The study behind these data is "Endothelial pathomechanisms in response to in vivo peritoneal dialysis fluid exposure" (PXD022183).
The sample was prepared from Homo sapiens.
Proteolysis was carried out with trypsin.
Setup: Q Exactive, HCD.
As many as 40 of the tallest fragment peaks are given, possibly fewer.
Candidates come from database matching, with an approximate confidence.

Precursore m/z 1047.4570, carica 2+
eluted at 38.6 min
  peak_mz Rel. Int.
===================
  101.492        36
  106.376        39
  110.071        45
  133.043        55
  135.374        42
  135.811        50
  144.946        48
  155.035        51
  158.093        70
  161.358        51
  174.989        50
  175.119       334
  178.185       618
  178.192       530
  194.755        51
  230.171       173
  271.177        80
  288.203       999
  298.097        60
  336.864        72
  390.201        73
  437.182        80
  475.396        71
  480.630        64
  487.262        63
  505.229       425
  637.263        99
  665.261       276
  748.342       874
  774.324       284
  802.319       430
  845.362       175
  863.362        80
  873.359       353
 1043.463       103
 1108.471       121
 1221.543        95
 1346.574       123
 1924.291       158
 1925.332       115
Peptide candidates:
1. (+229.16)-C(+57.02)DC(+57.02)HALGSTN(+0.98)GQC(+57.02)DIR, 99%
Mods: a TMT 6/10/11-plex tag on the N-terminus, carbamidomethylation on C1, carbamidomethylation on C3, deamidation on N10 and carbamidomethylation on C13
Calculated mass: 2092.8927 Da
Error: +3.2 ppm
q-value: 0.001
Taxon: Homo sapiens
Order taken from the database: S8-T9, G11-D14
Fragment matches: y_2+ (288.203) | y_6+ (748.342) | b_4+ (802.319) | b_2+ (505.229) | b_5+ (873.359) | y_1+ (175.119) | a_4+ (774.324) | b_3+ (665.261) | y_7-H2O+ (845.362) | whole tag (230.171) | b_10+ (1346.574) | y_10+ (1108.471) | b_7+ (1043.463) | a_3+ (637.263) | y_2-NH3+ (271.177) | y_7+ (863.362) | b_1+ (390.201) | y_1-NH3+ (158.093) | int(C(+57.02)H) (298.097) | Imm-C(cam) (133.043) | Imm-H (110.071)